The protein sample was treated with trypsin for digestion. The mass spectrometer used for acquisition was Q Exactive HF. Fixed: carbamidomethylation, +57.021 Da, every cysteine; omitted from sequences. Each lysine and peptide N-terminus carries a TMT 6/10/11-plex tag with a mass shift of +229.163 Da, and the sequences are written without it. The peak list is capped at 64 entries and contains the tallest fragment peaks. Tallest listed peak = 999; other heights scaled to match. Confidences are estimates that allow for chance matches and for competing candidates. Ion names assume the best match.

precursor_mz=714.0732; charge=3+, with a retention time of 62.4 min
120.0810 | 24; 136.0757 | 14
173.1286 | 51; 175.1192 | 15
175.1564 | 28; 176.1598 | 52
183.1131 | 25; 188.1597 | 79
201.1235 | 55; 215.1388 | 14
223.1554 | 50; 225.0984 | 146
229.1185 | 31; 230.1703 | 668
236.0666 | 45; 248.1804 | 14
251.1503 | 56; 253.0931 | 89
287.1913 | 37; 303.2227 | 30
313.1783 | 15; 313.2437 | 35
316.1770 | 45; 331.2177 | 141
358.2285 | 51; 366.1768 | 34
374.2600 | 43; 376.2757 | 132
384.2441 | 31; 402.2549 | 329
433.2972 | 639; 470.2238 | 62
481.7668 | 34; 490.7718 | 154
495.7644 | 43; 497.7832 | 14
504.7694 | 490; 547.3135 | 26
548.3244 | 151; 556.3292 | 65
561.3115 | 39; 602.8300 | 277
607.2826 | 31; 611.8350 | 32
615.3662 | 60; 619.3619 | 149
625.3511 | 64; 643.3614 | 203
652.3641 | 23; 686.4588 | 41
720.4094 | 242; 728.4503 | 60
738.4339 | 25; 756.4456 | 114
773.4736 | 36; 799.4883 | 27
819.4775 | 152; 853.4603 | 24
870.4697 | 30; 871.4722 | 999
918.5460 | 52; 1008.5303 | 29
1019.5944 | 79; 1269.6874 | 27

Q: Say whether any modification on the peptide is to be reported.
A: None to report.

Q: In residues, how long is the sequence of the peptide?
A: 17 amino acid residues.

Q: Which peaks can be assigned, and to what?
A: y1 +K 376.2757 | y2 +G 433.2972 | y3 +D 548.3244 | y4 +A 619.3619 | y5 +T 720.4094 | y6 +V 819.4775 | y7 +V 918.5460 | y8 +T 1019.5944 | b1 +T 331.2177 | b2 +A 402.2549 | b4 +PG 556.3292 | b5 +S 643.3614 | b6 +L 756.4456 | b7 +D 871.4722 | b8 +H 1008.5303 | b8^2+ 504.7694 | b9^2+ +I 561.3115 | b10^2+ +T 611.8350 | b2-H2O 384.2441 | b5-H2O 625.3511 | b6-H2O 738.4339 | b7-H2O 853.4603 | b8-H2O^2+ 495.7644 | b10-H2O^2+ 602.8300 | b11-H2O^2+ 652.3641 | a1 303.2227 | a2 374.2600 | a5 615.3662 | a6 728.4503 | int(SL-CO) 173.1286 | int(SL-H2O) 183.1131 | int(SL) 201.1235 | int(IT) 215.1388 | int(HI-CO) 223.1554 | int(DH-CO) 225.0984 | int(LD) 229.1185 | int(HI) 251.1503 | int(DH) 253.0931 | int(LDH) 366.1768 | int(PGSLD) 470.2238 | int(PGSLDH) 607.2826 | intact tag 230.1703

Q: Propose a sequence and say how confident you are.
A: TAPGSLDHITVVTADGK (99%)

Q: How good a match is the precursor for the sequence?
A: Theoretical m/z 714.0720; mass error +1.7 ppm.